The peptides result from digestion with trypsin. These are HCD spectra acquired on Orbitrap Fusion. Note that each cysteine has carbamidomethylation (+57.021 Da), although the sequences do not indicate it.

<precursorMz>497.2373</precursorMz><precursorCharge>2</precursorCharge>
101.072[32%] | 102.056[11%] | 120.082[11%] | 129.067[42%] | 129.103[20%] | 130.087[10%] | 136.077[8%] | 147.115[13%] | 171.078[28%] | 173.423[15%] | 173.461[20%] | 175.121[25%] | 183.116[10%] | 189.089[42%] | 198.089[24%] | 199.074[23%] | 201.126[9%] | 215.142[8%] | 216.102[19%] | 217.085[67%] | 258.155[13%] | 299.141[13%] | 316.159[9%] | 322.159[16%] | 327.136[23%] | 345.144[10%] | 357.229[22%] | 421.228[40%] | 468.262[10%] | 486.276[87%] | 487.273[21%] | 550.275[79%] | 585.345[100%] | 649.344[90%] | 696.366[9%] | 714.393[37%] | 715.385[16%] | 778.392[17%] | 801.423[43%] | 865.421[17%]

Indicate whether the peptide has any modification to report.
Yes - oxidation on M8.

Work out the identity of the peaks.
a2	101.072
imm E	102.056
b2	129.067
y1	175.121
b3-18	198.089
b3	216.102
y2	322.159
b4-18	327.136
b4	345.144
y3-64	357.229
y3	421.228
y4-64	486.276
y4	550.275
y5-64	585.345
y5	649.344
y6-64	714.393
y6	778.392
y7-64	801.423
y7	865.421

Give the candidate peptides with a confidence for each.
- GASEVEVM[Oxidation]R: 99%

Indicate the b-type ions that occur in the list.
b2, b3 and b4.